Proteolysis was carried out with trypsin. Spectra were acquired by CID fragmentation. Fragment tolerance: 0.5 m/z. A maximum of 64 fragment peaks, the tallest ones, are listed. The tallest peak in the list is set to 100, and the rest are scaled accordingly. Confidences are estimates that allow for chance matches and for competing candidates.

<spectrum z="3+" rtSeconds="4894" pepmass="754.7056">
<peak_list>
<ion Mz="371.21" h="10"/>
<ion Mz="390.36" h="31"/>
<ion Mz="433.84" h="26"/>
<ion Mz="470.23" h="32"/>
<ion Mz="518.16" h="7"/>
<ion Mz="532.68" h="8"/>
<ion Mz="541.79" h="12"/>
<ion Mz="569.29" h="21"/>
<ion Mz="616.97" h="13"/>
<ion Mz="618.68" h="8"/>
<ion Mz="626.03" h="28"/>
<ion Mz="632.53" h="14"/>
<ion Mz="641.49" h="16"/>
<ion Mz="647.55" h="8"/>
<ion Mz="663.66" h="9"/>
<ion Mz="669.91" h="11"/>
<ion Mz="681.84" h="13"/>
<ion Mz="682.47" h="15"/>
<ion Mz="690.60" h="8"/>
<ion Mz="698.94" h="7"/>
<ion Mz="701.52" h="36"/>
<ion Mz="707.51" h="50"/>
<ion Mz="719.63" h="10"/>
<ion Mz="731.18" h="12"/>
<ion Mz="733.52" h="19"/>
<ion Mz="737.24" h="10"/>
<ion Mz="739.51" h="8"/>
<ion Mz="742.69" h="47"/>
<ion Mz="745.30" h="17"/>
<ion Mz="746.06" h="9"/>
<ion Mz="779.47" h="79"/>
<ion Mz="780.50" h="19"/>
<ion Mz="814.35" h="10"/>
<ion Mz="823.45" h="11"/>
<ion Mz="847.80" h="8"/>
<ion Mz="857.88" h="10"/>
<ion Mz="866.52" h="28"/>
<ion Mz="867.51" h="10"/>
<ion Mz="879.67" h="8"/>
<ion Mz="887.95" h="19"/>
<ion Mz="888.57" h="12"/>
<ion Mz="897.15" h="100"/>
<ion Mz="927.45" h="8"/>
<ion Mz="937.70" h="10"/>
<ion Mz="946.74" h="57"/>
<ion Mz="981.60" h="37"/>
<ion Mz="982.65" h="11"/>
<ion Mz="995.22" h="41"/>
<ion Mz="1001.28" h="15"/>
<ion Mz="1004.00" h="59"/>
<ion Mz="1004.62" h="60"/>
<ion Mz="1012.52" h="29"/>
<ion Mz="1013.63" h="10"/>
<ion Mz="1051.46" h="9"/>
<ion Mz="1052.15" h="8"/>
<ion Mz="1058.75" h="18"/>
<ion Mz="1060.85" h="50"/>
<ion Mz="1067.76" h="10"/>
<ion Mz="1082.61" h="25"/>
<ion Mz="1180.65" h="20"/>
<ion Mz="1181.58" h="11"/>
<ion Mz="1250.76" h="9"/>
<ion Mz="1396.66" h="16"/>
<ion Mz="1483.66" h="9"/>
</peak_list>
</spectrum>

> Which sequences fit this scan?
AAIDVFEHEPATDSPLVAHDK [99%]

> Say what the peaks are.
470.23 → y4
569.29 → y5
682.47 → y6
779.47 → y7
390.36 → y7^2
866.52 → y8
433.84 → y8^2
981.60 → y9
1082.61 → y10
541.79 → y10^2
1250.76 → y12
626.03 → y12^2
690.60 → y13^2
823.45 → y15^2
946.74 → y17^2
1004.00 → y18^2
669.91 → y18^3
1060.85 → y19^2
707.51 → y19^3
731.18 → y20^3
371.21 → b4
1012.52 → b9
1180.65 → b11
641.49 → b12^2
1396.66 → b13
698.94 → b13^2
1483.66 → b14
742.69 → b14^2
847.80 → b16^2
1001.28 → b19^2
1058.75 → b20^2
532.68 → y10-H2O^2
616.97 → y12-H2O^2
632.53 → b12-H2O^2
733.52 → b14-H2O^2
887.95 → b17-H2O^2 or y16-H2O^2
897.15 → y16^2 or b17^2
780.50 → y7 iso1
867.51 → y8 iso1
982.65 → y9 iso1
1013.63 → b9 iso1
1181.58 → b11 iso1